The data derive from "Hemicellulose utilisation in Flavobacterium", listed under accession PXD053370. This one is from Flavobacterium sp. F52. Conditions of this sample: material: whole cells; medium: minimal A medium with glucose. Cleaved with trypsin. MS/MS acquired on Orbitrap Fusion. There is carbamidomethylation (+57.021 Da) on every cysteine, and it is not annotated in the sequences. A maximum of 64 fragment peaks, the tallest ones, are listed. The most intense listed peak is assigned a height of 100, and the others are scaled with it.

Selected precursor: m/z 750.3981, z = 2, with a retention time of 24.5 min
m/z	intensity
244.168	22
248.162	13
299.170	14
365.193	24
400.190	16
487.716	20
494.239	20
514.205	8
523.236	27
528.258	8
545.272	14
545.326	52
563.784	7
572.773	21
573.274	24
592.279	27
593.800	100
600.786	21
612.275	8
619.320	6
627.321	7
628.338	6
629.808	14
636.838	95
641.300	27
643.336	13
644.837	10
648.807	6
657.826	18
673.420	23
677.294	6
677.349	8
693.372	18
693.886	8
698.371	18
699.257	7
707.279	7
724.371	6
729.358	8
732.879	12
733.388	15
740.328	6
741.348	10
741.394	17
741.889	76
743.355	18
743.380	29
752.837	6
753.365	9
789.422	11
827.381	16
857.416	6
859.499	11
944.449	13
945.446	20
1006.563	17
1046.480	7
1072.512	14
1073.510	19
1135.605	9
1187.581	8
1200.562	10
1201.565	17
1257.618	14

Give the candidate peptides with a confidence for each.
NLHEFWKPTVTK [confident]

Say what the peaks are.
248.162 y2 | 545.326 y5 | 673.420 y6 | 859.499 y7 | 1006.563 y8 | 1135.605 y9 | 636.838 y10(2+) | 693.372 y11(2+) | 365.193 b3 | 494.239 b4 | 641.300 b5 | 827.381 b6 | 677.349 b11(2+) | 741.394 prec-H2O(2+) | 741.889 prec-NH3(2+)

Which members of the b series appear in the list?
b3, b4, b5, b6 and b11.

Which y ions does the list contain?
y2, y5, y6, y7, y8, y9, y10 and y11.

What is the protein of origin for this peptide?
UPF0246 protein BB050_02662 (BB050_02662, A0AAC9D3F4, Flavobacterium anhuiense), residues 142 to 153; the same sequence is also encoded elsewhere (other genes: 2).